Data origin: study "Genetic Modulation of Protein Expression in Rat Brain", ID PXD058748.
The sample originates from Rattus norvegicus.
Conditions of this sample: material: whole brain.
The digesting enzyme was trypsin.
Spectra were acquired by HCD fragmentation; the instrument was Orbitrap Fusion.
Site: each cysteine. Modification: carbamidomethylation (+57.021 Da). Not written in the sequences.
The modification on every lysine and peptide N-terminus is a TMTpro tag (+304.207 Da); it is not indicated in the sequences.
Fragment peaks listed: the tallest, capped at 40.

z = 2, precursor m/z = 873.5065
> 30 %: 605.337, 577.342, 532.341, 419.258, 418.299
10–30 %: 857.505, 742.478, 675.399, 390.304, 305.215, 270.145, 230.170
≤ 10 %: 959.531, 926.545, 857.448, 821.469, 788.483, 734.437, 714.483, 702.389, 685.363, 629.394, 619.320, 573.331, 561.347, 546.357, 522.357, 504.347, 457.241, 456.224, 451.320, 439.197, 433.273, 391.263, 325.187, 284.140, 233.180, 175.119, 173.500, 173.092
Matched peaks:
305.215  intact tag
433.273  b(1)
451.320  y(1)
504.347  y(2)-18
522.357  y(2)
546.357  b(2)
675.399  b(3)
734.437  y(4)
788.483  b(4)
821.469  y(5)
Possible sequences: {"QLEIHSPDAK": "90%"}
Elemental formula: C65[13C]14H130N16[15N]4O23; Calculated mass: 1744.9969 Da; Error: +0.9 ppm; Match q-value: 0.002; Organism: Rattus norvegicus; Order not fixed by the main ion series: P7-D8